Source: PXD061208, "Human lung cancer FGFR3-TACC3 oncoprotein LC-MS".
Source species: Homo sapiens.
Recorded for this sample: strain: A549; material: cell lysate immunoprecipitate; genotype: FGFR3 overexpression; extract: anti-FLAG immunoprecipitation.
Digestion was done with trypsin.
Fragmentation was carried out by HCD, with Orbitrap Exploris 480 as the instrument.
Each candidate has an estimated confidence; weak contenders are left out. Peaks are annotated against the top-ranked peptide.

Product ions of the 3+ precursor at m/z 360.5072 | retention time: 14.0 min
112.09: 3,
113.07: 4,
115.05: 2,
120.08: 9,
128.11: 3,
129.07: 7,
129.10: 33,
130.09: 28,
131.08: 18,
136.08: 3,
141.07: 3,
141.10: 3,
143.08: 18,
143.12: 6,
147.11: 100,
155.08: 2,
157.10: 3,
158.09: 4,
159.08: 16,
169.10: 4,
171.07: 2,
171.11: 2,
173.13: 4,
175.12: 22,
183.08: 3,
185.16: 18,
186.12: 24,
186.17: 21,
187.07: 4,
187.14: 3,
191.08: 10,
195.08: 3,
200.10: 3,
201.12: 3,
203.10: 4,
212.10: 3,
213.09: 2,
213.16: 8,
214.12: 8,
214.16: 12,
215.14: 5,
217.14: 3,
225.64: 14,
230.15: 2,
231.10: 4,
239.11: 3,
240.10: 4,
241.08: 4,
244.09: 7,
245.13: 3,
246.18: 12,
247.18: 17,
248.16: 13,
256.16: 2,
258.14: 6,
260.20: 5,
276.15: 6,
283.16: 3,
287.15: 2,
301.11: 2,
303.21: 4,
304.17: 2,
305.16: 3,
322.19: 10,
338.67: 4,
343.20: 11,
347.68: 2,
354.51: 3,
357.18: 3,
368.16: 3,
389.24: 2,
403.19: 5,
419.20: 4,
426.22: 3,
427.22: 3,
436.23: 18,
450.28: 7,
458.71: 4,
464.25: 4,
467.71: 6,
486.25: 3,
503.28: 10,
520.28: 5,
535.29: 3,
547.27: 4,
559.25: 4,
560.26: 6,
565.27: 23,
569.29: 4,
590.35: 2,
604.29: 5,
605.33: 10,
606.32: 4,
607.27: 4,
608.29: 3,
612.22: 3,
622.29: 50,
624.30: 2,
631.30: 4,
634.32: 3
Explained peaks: 112.09 (R-NH3 immonium), 120.08 (F immonium), 129.10 (y1-H2O), 130.09 (y1-NH3), 147.11 (y1), 225.64 (y3^2+), 239.11 (b2-H2O), 240.10 (b2-NH3), 283.16 (y4^2+), 303.21 (y2), 338.67 (y5-H2O^2+), 347.68 (y5^2+), 354.51 (precursor-H2O^3+), 368.16 (b3-H2O), 403.19 (y6-H2O^2+), 419.20 (internal DFR), 450.28 (y3), 467.71 (y7-NH3^2+), 612.22 (b5-H2O)
Candidate: QQEEDFRK - high
Calculated mass: 1078.5043 Da; Intensity explained: 30%; Bond coverage: 5 of 7; Precursor neutral mass: 1078.500 Da